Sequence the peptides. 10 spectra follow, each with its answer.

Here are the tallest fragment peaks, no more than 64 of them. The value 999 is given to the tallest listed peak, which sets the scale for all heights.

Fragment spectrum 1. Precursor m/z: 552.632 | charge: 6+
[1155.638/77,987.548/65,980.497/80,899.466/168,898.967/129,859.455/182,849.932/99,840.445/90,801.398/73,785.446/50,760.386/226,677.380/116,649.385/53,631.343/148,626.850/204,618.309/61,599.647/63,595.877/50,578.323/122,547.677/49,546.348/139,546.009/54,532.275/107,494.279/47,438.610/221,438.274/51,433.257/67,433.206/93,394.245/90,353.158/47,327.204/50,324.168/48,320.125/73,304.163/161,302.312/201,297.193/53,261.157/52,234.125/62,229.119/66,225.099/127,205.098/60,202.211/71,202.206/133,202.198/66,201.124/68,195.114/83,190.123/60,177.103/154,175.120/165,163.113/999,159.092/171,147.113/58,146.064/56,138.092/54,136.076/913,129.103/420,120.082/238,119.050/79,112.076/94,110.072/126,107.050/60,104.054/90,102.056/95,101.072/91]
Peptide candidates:
1. VSHQAGDHWLIRGPLEYVPPAKVEVVEER, probability 90%
Modifications: none
Taxon: Bos taurus
Assigned peaks:
[1155.638/77 (y_10),987.548/65 (y_8),980.497/80 (b_17^2),899.466/168 (b_16^2+i),898.967/129 (b_16^2),859.455/182 (y_7),849.932/99 (n/a),840.445/90 (n/a),801.398/73 (n/a),785.446/50 (n/a),760.386/226 (y_6),677.380/116 (n/a),649.385/53 (n/a),631.343/148 (y_5),626.850/204 (y_11^2),618.309/61 (n/a),599.647/63 (b_16^3),595.877/50 (n/a),578.323/122 (y_10^2),547.677/49 (n/a),546.348/139 (n/a),546.009/54 (n/a),532.275/107 (y_4),494.279/47 (y_8^2),438.610/221 (n/a),438.274/51 (n/a),433.257/67 (n/a),433.206/93 (y_3),394.245/90 (internal PPAK),353.158/47 (internal SHQ),327.204/50 (n/a),324.168/48 (b_3),320.125/73 (n/a),304.163/161 (y_2),302.312/201 (n/a),297.193/53 (internal PAK),261.157/52 (n/a),234.125/62 (n/a),229.119/66 (n/a),225.099/127 (n/a),205.098/60 (n/a),202.211/71 (n/a),202.206/133 (n/a),202.198/66 (n/a),201.124/68 (n/a),195.114/83 (n/a),190.123/60 (n/a),177.103/154 (n/a),175.120/165 (y_1),163.113/999 (n/a),159.092/171 (immonium W),147.113/58 (n/a),146.064/56 (n/a),138.092/54 (n/a),136.076/913 (immonium Y),129.103/420 (n/a),120.082/238 (n/a),119.050/79 (n/a),112.076/94 (n/a),110.072/126 (immonium H),107.050/60 (n/a),104.054/90 (n/a),102.056/95 (immonium E),101.072/91 (immonium Q)]

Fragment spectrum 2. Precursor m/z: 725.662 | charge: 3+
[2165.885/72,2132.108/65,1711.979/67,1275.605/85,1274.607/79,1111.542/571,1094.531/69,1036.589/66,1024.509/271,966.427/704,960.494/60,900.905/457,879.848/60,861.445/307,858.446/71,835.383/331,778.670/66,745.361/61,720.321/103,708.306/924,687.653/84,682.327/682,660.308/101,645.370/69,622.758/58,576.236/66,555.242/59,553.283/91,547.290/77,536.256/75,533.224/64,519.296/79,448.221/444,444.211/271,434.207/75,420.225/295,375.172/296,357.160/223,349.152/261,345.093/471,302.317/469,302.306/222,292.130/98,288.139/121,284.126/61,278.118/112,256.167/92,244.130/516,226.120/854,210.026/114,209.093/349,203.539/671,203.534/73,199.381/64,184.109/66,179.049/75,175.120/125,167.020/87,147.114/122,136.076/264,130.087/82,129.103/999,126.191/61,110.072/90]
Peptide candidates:
1. DKMMNGSHYSYSENRVEK, probability 99%
Modifications: none
Taxon: Bos taurus
Assigned peaks:
[2165.885/72 (n/a),2132.108/65 (n/a),1711.979/67 (n/a),1275.605/85 (y_10+i),1274.607/79 (y_10),1111.542/571 (y_9),1094.531/69 (n/a),1036.589/66 (n/a),1024.509/271 (y_8),966.427/704 (y_16^2),960.494/60 (n/a),900.905/457 (y_15^2),879.848/60 (n/a),861.445/307 (y_7),858.446/71 (n/a),835.383/331 (y_14^2),778.670/66 (n/a),745.361/61 (n/a),720.321/103 (n/a),708.306/924 (n/a),687.653/84 (n/a),682.327/682 (n/a),660.308/101 (n/a),645.370/69 (y_5),622.758/58 (n/a),576.236/66 (b_10^2),555.242/59 (n/a),553.283/91 (n/a),547.290/77 (n/a),536.256/75 (n/a),533.224/64 (n/a),519.296/79 (n/a),448.221/444 (n/a),444.211/271 (n/a),434.207/75 (n/a),420.225/295 (n/a),375.172/296 (b_3),357.160/223 (b_3-H2O),349.152/261 (n/a),345.093/471 (n/a),302.317/469 (n/a),302.306/222 (n/a),292.130/98 (n/a),288.139/121 (n/a),284.126/61 (n/a),278.118/112 (n/a),256.167/92 (n/a),244.130/516 (b_2),226.120/854 (b_2-H2O),210.026/114 (n/a),209.093/349 (n/a),203.539/671 (n/a),203.534/73 (n/a),199.381/64 (n/a),184.109/66 (n/a),179.049/75 (n/a),175.120/125 (n/a),167.020/87 (n/a),147.114/122 (y_1),136.076/264 (immonium Y),130.087/82 (y_1-NH3),129.103/999 (y_1-H2O),126.191/61 (n/a),110.072/90 (immonium H)]

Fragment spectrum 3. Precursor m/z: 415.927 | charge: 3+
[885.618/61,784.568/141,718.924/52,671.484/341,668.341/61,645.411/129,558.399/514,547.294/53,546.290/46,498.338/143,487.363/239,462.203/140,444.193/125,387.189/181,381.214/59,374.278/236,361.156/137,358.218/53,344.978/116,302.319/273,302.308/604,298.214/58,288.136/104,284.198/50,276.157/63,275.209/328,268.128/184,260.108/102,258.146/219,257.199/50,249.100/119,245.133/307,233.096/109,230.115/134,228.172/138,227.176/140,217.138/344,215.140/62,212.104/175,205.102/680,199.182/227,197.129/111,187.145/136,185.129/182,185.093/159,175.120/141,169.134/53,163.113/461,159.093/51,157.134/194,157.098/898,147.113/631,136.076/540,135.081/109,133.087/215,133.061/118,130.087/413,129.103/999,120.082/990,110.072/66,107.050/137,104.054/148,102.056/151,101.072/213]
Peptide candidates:
1. TMQTLLALVKK, probability 99%
Modifications: none
Assigned peaks:
[885.618/61 (y_8),784.568/141 (y_7),718.924/52 (n/a),671.484/341 (y_6),668.341/61 (n/a),645.411/129 (n/a),558.399/514 (y_5),547.294/53 (n/a),546.290/46 (n/a),498.338/143 (y_9-H2O^2),487.363/239 (y_4),462.203/140 (b_4),444.193/125 (b_4-H2O),387.189/181 (n/a),381.214/59 (n/a),374.278/236 (y_3),361.156/137 (b_3),358.218/53 (n/a),344.978/116 (n/a),302.319/273 (n/a),302.308/604 (n/a),298.214/58 (internal LLA),288.136/104 (n/a),284.198/50 (internal ALV),276.157/63 (n/a),275.209/328 (y_2),268.128/184 (n/a),260.108/102 (n/a),258.146/219 (n/a),257.199/50 (y_2-H2O),249.100/119 (n/a),245.133/307 (n/a),233.096/109 (b_2),230.115/134 (n/a),228.172/138 (n/a),227.176/140 (n/a),217.138/344 (n/a),215.140/62 (n/a),212.104/175 (n/a),205.102/680 (a_2),199.182/227 (n/a),197.129/111 (n/a),187.145/136 (n/a),185.129/182 (n/a),185.093/159 (n/a),175.120/141 (n/a),169.134/53 (n/a),163.113/461 (n/a),159.093/51 (n/a),157.134/194 (n/a),157.098/898 (n/a),147.113/631 (y_1),136.076/540 (n/a),135.081/109 (n/a),133.087/215 (n/a),133.061/118 (n/a),130.087/413 (y_1-NH3),129.103/999 (y_1-H2O),120.082/990 (n/a),110.072/66 (n/a),107.050/137 (n/a),104.054/148 (immonium M),102.056/151 (n/a),101.072/213 (immonium Q)]

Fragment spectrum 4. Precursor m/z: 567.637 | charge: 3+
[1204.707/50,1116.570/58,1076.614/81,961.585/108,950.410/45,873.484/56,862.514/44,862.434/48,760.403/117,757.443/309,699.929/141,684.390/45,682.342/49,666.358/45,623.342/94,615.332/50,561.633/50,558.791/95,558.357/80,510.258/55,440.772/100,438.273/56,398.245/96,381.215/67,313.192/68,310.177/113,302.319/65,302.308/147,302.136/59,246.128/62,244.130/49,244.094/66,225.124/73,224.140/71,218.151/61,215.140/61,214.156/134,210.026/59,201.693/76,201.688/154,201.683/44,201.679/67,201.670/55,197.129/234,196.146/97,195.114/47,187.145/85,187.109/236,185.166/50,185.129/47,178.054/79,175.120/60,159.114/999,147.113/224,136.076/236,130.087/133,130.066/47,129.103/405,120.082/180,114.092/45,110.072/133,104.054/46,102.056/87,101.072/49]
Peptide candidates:
1. QLETIDQLHLEYAK, probability 99%
Modifications: none
Taxon: Bos taurus
Assigned peaks:
[1204.707/50 (n/a),1116.570/58 (y_9),1076.614/81 (n/a),961.585/108 (n/a),950.410/45 (n/a),873.484/56 (y_7),862.514/44 (n/a),862.434/48 (n/a),760.403/117 (y_6),757.443/309 (n/a),699.929/141 (n/a),684.390/45 (n/a),682.342/49 (b_6-H2O),666.358/45 (n/a),623.342/94 (y_5),615.332/50 (y_10^2),561.633/50 (parent-H2O^3),558.791/95 (y_9^2),558.357/80 (n/a),510.258/55 (y_4),440.772/100 (n/a),438.273/56 (n/a),398.245/96 (n/a),381.215/67 (y_3),313.192/68 (n/a),310.177/113 (n/a),302.319/65 (n/a),302.308/147 (n/a),302.136/59 (n/a),246.128/62 (n/a),244.130/49 (n/a),244.094/66 (n/a),225.124/73 (b_2-NH3),224.140/71 (b_2-H2O),218.151/61 (y_2),215.140/61 (n/a),214.156/134 (a_2),210.026/59 (n/a),201.693/76 (n/a),201.688/154 (n/a),201.683/44 (n/a),201.679/67 (n/a),201.670/55 (n/a),197.129/234 (n/a),196.146/97 (n/a),195.114/47 (n/a),187.145/85 (n/a),187.109/236 (n/a),185.166/50 (n/a),185.129/47 (n/a),178.054/79 (n/a),175.120/60 (n/a),159.114/999 (n/a),147.113/224 (y_1),136.076/236 (immonium Y),130.087/133 (y_1-NH3),130.066/47 (n/a),129.103/405 (y_1-H2O),120.082/180 (n/a),114.092/45 (n/a),110.072/133 (immonium H),104.054/46 (n/a),102.056/87 (immonium E),101.072/49 (a_1)]

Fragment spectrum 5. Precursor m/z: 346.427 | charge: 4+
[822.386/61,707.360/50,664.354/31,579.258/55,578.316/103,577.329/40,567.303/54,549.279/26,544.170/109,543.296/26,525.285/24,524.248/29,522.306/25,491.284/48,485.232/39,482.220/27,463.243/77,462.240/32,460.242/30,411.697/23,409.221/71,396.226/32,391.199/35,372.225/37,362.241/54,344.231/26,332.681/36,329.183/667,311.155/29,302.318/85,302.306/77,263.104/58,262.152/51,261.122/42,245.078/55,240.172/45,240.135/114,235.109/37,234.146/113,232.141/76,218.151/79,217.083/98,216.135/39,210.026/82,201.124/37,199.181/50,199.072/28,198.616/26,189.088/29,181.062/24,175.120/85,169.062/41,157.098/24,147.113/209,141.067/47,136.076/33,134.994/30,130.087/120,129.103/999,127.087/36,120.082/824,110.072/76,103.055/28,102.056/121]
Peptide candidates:
1. EGVKFDESEKSK, probability 99%
Modifications: none
Taxon: Bos taurus
Assigned peaks:
[822.386/61 (y_7),707.360/50 (y_6),664.354/31 (n/a),579.258/55 (n/a),578.316/103 (y_5),577.329/40 (n/a),567.303/54 (n/a),549.279/26 (y_9^2),544.170/109 (n/a),543.296/26 (b_5-H2O),525.285/24 (n/a),524.248/29 (n/a),522.306/25 (n/a),491.284/48 (y_4),485.232/39 (y_8^2),482.220/27 (n/a),463.243/77 (n/a),462.240/32 (n/a),460.242/30 (n/a),411.697/23 (y_7^2),409.221/71 (n/a),396.226/32 (b_4-H2O),391.199/35 (internal KFD),372.225/37 (n/a),362.241/54 (y_3),344.231/26 (y_3-H2O),332.681/36 (n/a),329.183/667 (n/a),311.155/29 (n/a),302.318/85 (n/a),302.306/77 (n/a),263.104/58 (n/a),262.152/51 (n/a),261.122/42 (n/a),245.078/55 (n/a),240.172/45 (n/a),240.135/114 (n/a),235.109/37 (n/a),234.146/113 (y_2),232.141/76 (n/a),218.151/79 (n/a),217.083/98 (n/a),216.135/39 (y_2-H2O),210.026/82 (n/a),201.124/37 (n/a),199.181/50 (n/a),199.072/28 (n/a),198.616/26 (b_4-H2O^2),189.088/29 (n/a),181.062/24 (n/a),175.120/85 (n/a),169.062/41 (b_2-H2O),157.098/24 (n/a),147.113/209 (y_1),141.067/47 (n/a),136.076/33 (n/a),134.994/30 (n/a),130.087/120 (y_1-NH3),129.103/999 (y_1-H2O),127.087/36 (n/a),120.082/824 (immonium F),110.072/76 (n/a),103.055/28 (n/a),102.056/121 (a_1)]

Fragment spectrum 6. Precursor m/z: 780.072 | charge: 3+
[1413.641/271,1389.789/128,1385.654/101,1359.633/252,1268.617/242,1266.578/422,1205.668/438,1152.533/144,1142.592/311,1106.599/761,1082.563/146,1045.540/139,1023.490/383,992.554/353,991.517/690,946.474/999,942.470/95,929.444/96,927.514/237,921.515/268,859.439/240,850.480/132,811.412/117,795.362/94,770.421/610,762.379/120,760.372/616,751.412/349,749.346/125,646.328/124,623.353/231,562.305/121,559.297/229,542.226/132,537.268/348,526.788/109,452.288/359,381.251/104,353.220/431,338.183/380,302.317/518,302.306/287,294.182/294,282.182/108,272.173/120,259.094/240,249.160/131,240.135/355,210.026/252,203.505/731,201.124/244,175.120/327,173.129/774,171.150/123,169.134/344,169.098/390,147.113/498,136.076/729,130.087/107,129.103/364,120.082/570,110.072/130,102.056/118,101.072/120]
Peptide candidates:
1. VPVAQQFPSQNPVSVNSGQAQR, probability 99%
Modifications: none
Taxon: Bos taurus
Assigned peaks:
[1413.641/271 (n/a),1389.789/128 (n/a),1385.654/101 (n/a),1359.633/252 (n/a),1268.617/242 (n/a),1266.578/422 (n/a),1205.668/438 (n/a),1152.533/144 (n/a),1142.592/311 (y_11),1106.599/761 (n/a),1082.563/146 (b_10),1045.540/139 (y_10),1023.490/383 (n/a),992.554/353 (n/a),991.517/690 (n/a),946.474/999 (y_9),942.470/95 (n/a),929.444/96 (y_9-NH3),927.514/237 (n/a),921.515/268 (n/a),859.439/240 (y_8),850.480/132 (n/a),811.412/117 (n/a),795.362/94 (n/a),770.421/610 (b_7),762.379/120 (n/a),760.372/616 (y_7),751.412/349 (n/a),749.346/125 (n/a),646.328/124 (y_6),623.353/231 (b_6),562.305/121 (n/a),559.297/229 (y_5),542.226/132 (n/a),537.268/348 (n/a),526.788/109 (n/a),452.288/359 (n/a),381.251/104 (n/a),353.220/431 (n/a),338.183/380 (n/a),302.317/518 (n/a),302.306/287 (n/a),294.182/294 (n/a),282.182/108 (n/a),272.173/120 (n/a),259.094/240 (n/a),249.160/131 (n/a),240.135/355 (n/a),210.026/252 (n/a),203.505/731 (n/a),201.124/244 (n/a),175.120/327 (y_1),173.129/774 (n/a),171.150/123 (n/a),169.134/344 (a_2),169.098/390 (n/a),147.113/498 (n/a),136.076/729 (n/a),130.087/107 (n/a),129.103/364 (n/a),120.082/570 (immonium F),110.072/130 (n/a),102.056/118 (n/a),101.072/120 (immonium Q)]

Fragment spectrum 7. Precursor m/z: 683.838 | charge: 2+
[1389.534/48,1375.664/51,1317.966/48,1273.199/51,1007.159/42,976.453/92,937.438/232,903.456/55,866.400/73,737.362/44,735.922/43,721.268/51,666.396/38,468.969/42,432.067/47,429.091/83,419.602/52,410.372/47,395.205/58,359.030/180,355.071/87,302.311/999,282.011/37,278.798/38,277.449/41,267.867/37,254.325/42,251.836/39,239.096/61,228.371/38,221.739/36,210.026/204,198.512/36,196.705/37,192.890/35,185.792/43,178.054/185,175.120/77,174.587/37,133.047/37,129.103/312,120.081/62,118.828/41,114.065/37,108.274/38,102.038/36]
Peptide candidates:
1. ETAKAEGLGDGYR, probability 90%
Modifications: none
Taxon: Bos taurus
Assigned peaks:
[1389.534/48 (n/a),1375.664/51 (n/a),1317.966/48 (n/a),1273.199/51 (n/a),1007.159/42 (n/a),976.453/92 (n/a),937.438/232 (y_9),903.456/55 (n/a),866.400/73 (y_8),737.362/44 (y_7),735.922/43 (n/a),721.268/51 (n/a),666.396/38 (n/a),468.969/42 (n/a),432.067/47 (n/a),429.091/83 (n/a),419.602/52 (n/a),410.372/47 (n/a),395.205/58 (y_3),359.030/180 (n/a),355.071/87 (n/a),302.311/999 (n/a),282.011/37 (n/a),278.798/38 (n/a),277.449/41 (n/a),267.867/37 (n/a),254.325/42 (n/a),251.836/39 (n/a),239.096/61 (n/a),228.371/38 (n/a),221.739/36 (n/a),210.026/204 (n/a),198.512/36 (n/a),196.705/37 (n/a),192.890/35 (n/a),185.792/43 (n/a),178.054/185 (n/a),175.120/77 (y_1),174.587/37 (n/a),133.047/37 (n/a),129.103/312 (n/a),120.081/62 (n/a),118.828/41 (n/a),114.065/37 (n/a),108.274/38 (n/a),102.038/36 (n/a)]

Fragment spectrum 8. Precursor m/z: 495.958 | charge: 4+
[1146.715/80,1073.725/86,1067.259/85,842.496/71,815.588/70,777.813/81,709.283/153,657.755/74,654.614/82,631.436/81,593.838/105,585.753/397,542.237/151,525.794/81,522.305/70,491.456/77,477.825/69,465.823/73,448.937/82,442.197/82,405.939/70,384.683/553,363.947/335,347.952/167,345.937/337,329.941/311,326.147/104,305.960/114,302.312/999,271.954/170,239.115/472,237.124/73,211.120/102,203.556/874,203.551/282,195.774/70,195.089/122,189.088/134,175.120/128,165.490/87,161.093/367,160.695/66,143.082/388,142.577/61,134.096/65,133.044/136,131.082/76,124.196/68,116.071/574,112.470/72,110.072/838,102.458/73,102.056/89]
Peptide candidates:
1. STHTHSC[Carbamidomethyl]SAEDC[Carbamidomethyl]YNRR, probability 99%
Modifications: carbamidomethylation on C7 and carbamidomethylation on C12
Taxon: Bos taurus
Assigned peaks:
[1146.715/80 (n/a),1073.725/86 (n/a),1067.259/85 (n/a),842.496/71 (n/a),815.588/70 (n/a),777.813/81 (y_12^2),709.283/153 (y_11^2),657.755/74 (n/a),654.614/82 (n/a),631.436/81 (n/a),593.838/105 (n/a),585.753/397 (y_9^2),542.237/151 (y_8^2),525.794/81 (n/a),522.305/70 (n/a),491.456/77 (parent-H2O^4),477.825/69 (n/a),465.823/73 (n/a),448.937/82 (y_14^4),442.197/82 (y_6^2),405.939/70 (n/a),384.683/553 (y_5^2),363.947/335 (n/a),347.952/167 (n/a),345.937/337 (n/a),329.941/311 (n/a),326.147/104 (b_3),305.960/114 (n/a),302.312/999 (n/a),271.954/170 (n/a),239.115/472 (n/a),237.124/73 (n/a),211.120/102 (n/a),203.556/874 (n/a),203.551/282 (n/a),195.774/70 (n/a),195.089/122 (n/a),189.088/134 (b_2),175.120/128 (y_1),165.490/87 (n/a),161.093/367 (a_2),160.695/66 (n/a),143.082/388 (n/a),142.577/61 (n/a),134.096/65 (n/a),133.044/136 (immonium C(cam)),131.082/76 (n/a),124.196/68 (n/a),116.071/574 (n/a),112.470/72 (n/a),110.072/838 (immonium H),102.458/73 (n/a),102.056/89 (immonium E)]

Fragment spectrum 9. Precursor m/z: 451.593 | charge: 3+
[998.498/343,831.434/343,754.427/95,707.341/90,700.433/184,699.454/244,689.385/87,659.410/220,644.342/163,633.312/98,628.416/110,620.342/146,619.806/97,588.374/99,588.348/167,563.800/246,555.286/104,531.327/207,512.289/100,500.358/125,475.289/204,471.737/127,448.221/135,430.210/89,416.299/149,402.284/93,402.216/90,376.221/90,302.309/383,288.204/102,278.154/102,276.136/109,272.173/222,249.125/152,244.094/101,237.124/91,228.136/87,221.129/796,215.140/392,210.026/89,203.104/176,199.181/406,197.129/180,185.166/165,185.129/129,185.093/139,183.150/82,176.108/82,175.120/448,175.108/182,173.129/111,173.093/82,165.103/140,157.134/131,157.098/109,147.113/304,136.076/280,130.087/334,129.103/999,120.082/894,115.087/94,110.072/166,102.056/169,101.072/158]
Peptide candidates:
1. ILKDEGGKAFFK, probability 99%
Modifications: none
Assigned peaks:
[998.498/343 (y_9),831.434/343 (n/a),754.427/95 (y_7),707.341/90 (n/a),700.433/184 (n/a),699.454/244 (n/a),689.385/87 (n/a),659.410/220 (n/a),644.342/163 (n/a),633.312/98 (n/a),628.416/110 (n/a),620.342/146 (y_11^2),619.806/97 (n/a),588.374/99 (n/a),588.348/167 (n/a),563.800/246 (y_10^2),555.286/104 (y_10-NH3^2),531.327/207 (n/a),512.289/100 (y_4),500.358/125 (n/a),475.289/204 (n/a),471.737/127 (n/a),448.221/135 (n/a),430.210/89 (n/a),416.299/149 (n/a),402.284/93 (n/a),402.216/90 (n/a),376.221/90 (n/a),302.309/383 (n/a),288.204/102 (n/a),278.154/102 (n/a),276.136/109 (n/a),272.173/222 (n/a),249.125/152 (n/a),244.094/101 (internal EGG),237.124/91 (n/a),228.136/87 (n/a),221.129/796 (y_3^2),215.140/392 (n/a),210.026/89 (n/a),203.104/176 (n/a),199.181/406 (a_2),197.129/180 (n/a),185.166/165 (n/a),185.129/129 (n/a),185.093/139 (n/a),183.150/82 (n/a),176.108/82 (n/a),175.120/448 (n/a),175.108/182 (n/a),173.129/111 (n/a),173.093/82 (n/a),165.103/140 (n/a),157.134/131 (n/a),157.098/109 (n/a),147.113/304 (y_1),136.076/280 (n/a),130.087/334 (y_1-NH3),129.103/999 (y_1-H2O),120.082/894 (immonium F),115.087/94 (n/a),110.072/166 (n/a),102.056/169 (immonium E),101.072/158 (n/a)]

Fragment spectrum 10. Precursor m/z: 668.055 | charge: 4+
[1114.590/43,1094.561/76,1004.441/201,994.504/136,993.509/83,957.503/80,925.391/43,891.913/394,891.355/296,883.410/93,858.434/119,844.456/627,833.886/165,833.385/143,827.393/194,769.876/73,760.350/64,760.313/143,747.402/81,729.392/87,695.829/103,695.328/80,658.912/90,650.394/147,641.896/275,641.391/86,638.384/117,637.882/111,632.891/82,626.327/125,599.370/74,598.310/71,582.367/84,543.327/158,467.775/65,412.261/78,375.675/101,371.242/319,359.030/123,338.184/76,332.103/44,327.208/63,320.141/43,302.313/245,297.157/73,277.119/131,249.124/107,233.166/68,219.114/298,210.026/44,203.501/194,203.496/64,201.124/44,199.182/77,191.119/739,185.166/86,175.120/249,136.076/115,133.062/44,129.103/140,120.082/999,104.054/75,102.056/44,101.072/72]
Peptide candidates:
1. DSAQKDDMIFEDC[Carbamidomethyl]GNVPSELKDR, probability 90%
Modifications: carbamidomethylation on C13
Taxon: Bos taurus
Assigned peaks:
[1114.590/43 (y_10),1094.561/76 (n/a),1004.441/201 (b_9),994.504/136 (n/a),993.509/83 (n/a),957.503/80 (n/a),925.391/43 (n/a),891.913/394 (n/a),891.355/296 (b_8),883.410/93 (n/a),858.434/119 (n/a),844.456/627 (y_7),833.886/165 (y_14^2+i),833.385/143 (y_14^2),827.393/194 (n/a),769.876/73 (n/a),760.350/64 (n/a),760.313/143 (b_7),747.402/81 (y_6),729.392/87 (y_6-H2O),695.829/103 (y_12^2+i),695.328/80 (y_12^2),658.912/90 (n/a),650.394/147 (n/a),641.896/275 (n/a),641.391/86 (n/a),638.384/117 (n/a),637.882/111 (n/a),632.891/82 (n/a),626.327/125 (n/a),599.370/74 (n/a),598.310/71 (n/a),582.367/84 (n/a),543.327/158 (n/a),467.775/65 (n/a),412.261/78 (n/a),375.675/101 (n/a),371.242/319 (n/a),359.030/123 (n/a),338.184/76 (n/a),332.103/44 (internal C[Carbamidomethyl]GN),327.208/63 (n/a),320.141/43 (n/a),302.313/245 (n/a),297.157/73 (n/a),277.119/131 (n/a),249.124/107 (n/a),233.166/68 (n/a),219.114/298 (n/a),210.026/44 (n/a),203.501/194 (n/a),203.496/64 (n/a),201.124/44 (n/a),199.182/77 (n/a),191.119/739 (n/a),185.166/86 (n/a),175.120/249 (y_1),136.076/115 (n/a),133.062/44 (n/a),129.103/140 (n/a),120.082/999 (immonium F),104.054/75 (immonium M),102.056/44 (immonium E),101.072/72 (immonium Q)]

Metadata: Taxon: Bos taurus. Conditions of this sample: material: in vitro matured oocytes (pool of 200). Enzymatic digestion was performed using trypsin. Data acquired on Q Exactive.